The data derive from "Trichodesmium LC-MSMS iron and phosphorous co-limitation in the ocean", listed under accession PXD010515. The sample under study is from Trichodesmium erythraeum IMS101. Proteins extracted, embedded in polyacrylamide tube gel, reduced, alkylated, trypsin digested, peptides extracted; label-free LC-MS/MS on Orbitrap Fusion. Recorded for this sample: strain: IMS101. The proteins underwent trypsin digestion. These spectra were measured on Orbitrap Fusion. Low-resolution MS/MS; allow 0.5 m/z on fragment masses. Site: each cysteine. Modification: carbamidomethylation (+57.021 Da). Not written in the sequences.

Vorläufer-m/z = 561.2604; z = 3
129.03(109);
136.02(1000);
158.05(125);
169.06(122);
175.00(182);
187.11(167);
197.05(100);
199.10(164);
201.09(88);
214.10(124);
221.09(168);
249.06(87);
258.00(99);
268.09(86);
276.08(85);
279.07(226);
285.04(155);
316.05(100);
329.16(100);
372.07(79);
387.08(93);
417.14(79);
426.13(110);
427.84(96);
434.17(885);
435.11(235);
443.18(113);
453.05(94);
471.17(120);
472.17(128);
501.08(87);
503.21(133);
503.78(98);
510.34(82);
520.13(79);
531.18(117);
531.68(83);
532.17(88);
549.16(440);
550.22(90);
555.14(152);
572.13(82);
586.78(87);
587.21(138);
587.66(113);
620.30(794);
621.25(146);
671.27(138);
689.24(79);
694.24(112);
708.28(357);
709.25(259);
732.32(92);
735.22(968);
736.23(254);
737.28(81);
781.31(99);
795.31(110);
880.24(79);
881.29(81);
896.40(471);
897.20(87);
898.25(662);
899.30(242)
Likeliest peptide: VNAADAEIYDADGTTR, 0.99
Modified residues: none; Theoretical neutral mass: 1680.7591 Da; Precursor mass error: +0.2 ppm; Matched intensity: 57%; Backbone bonds with an ion: 11 of 15; Protein's organism: Trichodesmium erythraeum
What each peak is:
136.02: immonium Y
175.00: y1
197.05: b2-NH3
214.10: b2
276.08: y2
285.04: b3
417.14: y4-NH3
434.17: y4
435.11: y4 M+1
471.17: b5
531.18: y5-H2O
531.68: b10^2
549.16: y5
550.22: y5 M+1
620.30: y6
621.25: y6 M+1
671.27: b7
735.22: y7
736.23: y7 M+1
880.24: y8-H2O
881.29: y8-NH3
898.25: y8
899.30: y8 M+1